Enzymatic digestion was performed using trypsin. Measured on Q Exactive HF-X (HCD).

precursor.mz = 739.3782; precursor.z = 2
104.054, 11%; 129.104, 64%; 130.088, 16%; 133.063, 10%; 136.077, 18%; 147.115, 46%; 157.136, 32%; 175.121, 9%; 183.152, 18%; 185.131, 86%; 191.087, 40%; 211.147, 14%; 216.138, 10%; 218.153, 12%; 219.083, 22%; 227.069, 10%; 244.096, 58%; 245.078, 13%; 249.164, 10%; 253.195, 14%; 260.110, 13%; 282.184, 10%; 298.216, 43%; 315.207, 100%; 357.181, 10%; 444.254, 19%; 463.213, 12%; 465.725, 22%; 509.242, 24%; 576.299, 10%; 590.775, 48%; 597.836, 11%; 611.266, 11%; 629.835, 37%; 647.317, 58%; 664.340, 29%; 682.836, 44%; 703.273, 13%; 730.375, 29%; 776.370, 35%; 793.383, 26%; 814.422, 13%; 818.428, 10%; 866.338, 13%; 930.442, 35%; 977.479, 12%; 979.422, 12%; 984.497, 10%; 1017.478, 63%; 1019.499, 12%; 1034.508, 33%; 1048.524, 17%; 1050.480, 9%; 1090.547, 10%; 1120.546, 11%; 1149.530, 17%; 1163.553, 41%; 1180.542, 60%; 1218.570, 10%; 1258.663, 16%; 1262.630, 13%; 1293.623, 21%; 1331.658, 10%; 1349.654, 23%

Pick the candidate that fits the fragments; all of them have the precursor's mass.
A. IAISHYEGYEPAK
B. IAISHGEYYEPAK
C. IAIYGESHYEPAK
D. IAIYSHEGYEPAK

Option D.

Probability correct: 0.99
Assignments:
129.10	y1-H2O
130.09	y1-NH3
136.08	immonium Y
147.12	y1
157.14	a2
185.13	b2
218.15	y2
298.22	b3
315.21	y3
444.25	y4
465.73	y8(2+)
509.24	y9(2+)
590.78	y10(2+)
647.32	y11(2+)
664.34	y6
682.84	y12(2+)
730.38	parent-H2O(2+)
793.38	y7
814.42	b7
930.44	y8
1017.48	y9
1034.51	b9
1163.55	b10
1180.54	y10
1293.62	y11